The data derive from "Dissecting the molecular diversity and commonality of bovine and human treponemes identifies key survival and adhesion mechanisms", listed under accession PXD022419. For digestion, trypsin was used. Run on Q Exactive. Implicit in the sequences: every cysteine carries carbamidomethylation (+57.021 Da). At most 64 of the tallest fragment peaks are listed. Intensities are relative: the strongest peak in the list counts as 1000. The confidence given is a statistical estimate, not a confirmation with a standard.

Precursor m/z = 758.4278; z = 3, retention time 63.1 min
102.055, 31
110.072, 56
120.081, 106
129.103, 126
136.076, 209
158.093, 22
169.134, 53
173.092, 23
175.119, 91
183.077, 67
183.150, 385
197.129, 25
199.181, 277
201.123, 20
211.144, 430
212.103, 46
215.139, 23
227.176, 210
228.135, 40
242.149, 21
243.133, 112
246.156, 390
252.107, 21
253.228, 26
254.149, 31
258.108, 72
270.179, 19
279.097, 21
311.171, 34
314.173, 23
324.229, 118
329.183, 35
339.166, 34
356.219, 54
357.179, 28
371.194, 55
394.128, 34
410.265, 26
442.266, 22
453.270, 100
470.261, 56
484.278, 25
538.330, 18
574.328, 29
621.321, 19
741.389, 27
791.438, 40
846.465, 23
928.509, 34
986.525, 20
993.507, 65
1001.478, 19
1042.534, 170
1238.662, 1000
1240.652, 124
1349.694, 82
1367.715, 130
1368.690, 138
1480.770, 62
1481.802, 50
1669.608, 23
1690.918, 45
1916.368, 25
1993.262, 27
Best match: LLEAGVPIIEPVGGHAVFLDAR, confident, 99%
Monoisotopic mass: 2272.2580 Da | Mass error: +1.6 ppm | Matched intensity: 76% | Observed mass: 2272.262 Da
Identified fragments:
  102.055 Imm-E
  110.072 Imm-H
  120.081 Imm-F
  158.093 y(1)-NH3
  169.134 VP-CO internal
  175.119 y(1)
  183.150 PI-CO internal
  197.129 VP internal
  199.181 a(2)
  211.144 PI internal
  215.139 LE-CO internal
  227.176 b(2)
  228.135 AGV internal
  243.133 LE internal
  246.156 y(2)
  252.107 GGH internal
  254.149 GVP internal
  258.108 EAG internal
  311.171 y(5)²⁺
  314.173 LEA internal
  324.229 PII internal
  356.219 b(3)
  357.179 EAGV internal
  371.194 LEAG internal
  453.270 PIIE internal
  484.278 b(5)
  791.438 y(7)
  928.509 y(8)
  1042.534 y(10)
  1238.662 y(12)
  1349.694 y(13)-H2O
  1367.715 y(13)
  1480.770 y(14)
  1690.918 y(16)